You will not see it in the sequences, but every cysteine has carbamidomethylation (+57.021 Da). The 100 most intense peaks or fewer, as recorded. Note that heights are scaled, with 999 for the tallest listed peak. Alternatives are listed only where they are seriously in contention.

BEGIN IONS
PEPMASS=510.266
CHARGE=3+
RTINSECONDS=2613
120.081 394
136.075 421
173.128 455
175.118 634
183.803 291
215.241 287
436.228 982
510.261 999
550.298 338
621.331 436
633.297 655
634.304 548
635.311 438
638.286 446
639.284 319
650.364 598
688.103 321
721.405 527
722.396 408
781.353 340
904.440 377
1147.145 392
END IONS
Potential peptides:
1. GEHGLSGVAATLFNR (confidence 90%)
PTMs: none
Formula: C66H105N21O21
Calculated mass: 1527.7794 Da
Intensity explained: 41%
Bonds covered: 4 of 14
Observed mass: 1527.776 Da
Order not fixed by the main ion series: G1-G7, V8-A10, T11-L12, F13-N14
Ion assignments:
m/z 175.118: y1
m/z 436.228: y3
m/z 650.364: y5
m/z 638.286: b7
m/z 510.261: precursor³⁺
m/z 120.081: F immonium
m/z 639.284: b7 M+1

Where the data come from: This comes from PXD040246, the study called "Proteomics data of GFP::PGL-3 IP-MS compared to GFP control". The sample was obtained from Caenorhabditis elegans. The sample: material: embryos; treatment: heat stress (26 °C); extract: GFP-Trap immunoprecipitation. Digestion: trypsin. Spectra were recorded on Orbitrap Exploris 480 using HCD fragmentation.